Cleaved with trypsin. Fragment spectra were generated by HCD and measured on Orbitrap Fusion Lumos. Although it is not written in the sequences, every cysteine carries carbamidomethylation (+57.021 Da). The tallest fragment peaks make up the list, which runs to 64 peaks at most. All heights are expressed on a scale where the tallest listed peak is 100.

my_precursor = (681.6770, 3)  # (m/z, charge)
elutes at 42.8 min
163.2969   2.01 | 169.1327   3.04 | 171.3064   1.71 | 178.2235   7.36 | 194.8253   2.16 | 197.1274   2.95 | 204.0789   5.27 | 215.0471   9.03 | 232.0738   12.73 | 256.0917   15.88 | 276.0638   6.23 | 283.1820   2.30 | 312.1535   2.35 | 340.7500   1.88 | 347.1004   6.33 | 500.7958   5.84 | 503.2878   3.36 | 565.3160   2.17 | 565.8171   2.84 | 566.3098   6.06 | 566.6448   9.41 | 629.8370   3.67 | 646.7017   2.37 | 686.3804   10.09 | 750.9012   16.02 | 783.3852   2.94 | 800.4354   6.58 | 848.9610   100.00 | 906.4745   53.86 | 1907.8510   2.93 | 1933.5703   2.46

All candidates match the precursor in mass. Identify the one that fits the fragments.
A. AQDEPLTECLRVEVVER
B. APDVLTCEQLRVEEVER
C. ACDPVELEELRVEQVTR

Answer: C

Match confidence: firm, 99%
Labelled peaks:
169.13: PV-CO internal
197.13: PV internal
204.08: a(2)
232.07: b(2)
276.06: CD internal
312.15: DPV internal
347.10: b(3)
500.80: y(8)++
503.29: y(4)
565.32: y(9)++
565.82: y(9)++ 13C
566.31: y(14)+++
566.64: y(14)+++ 13C
629.84: y(10)++
686.38: y(11)++
750.90: y(12)++
800.44: y(13)++
848.96: y(14)++
906.47: y(15)++